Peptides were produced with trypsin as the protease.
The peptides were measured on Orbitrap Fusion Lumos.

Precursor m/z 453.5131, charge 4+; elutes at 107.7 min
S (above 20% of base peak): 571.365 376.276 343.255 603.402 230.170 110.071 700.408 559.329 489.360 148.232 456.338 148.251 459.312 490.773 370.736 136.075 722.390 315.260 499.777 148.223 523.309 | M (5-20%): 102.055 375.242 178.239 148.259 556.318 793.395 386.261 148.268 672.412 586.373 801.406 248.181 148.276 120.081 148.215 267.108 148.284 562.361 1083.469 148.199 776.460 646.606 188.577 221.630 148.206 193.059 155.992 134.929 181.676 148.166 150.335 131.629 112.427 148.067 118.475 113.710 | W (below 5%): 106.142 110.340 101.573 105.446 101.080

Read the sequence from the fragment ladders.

The 4+ precursor at m/z 453.5131 corresponds to a neutral mass of 1810.023 Da.

Here is the y series, read from the C-terminus and starting from water plus a proton (19.018):
y1 376.276: +357.258 = K(+229.16)
y2 489.360: +113.084 = L/I
y3 603.402: +114.042 = N
From the final y ion to the whole peptide (MH+): 1207.63 = unidentified residues

b ladder, starting at 1.007 for a proton, read from the N-terminus:
b1 343.255: +342.248 = L/I with the terminal +229.16
b2 456.338: +113.083 = L/I
b3 571.365: +115.027 = D
b4 700.408: +129.043 = E

Across the two ladders, b 700.408 to the complement of y 603.402: 508.23 = unidentified residues

Combined: [TMT6plex]-LLDE<gap 508.23>NLK[TMT6plex]. These steps give only the mass of each gap. Read L as L or I.

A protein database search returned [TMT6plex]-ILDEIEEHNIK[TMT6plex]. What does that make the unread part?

- IEEH: calculated 508.228, observed 508.23
Total: 1810.024 Da calculated, 1810.023 Da from the precursor.

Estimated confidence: secure
Assignments: immonium E at 102.055, immonium H at 110.071, tag ion at 230.170, EH internal at 267.108, a1 at 315.260, b1 at 343.255, y4²⁺ at 370.736, y1 at 376.276, b2 at 456.338, y2 at 489.360, y6-H2O²⁺ at 490.773, y6²⁺ at 499.777, y7²⁺ at 556.318, b3 at 571.365, y3-NH3 at 586.373, y3 at 603.402, a4 at 672.412, b4 at 700.408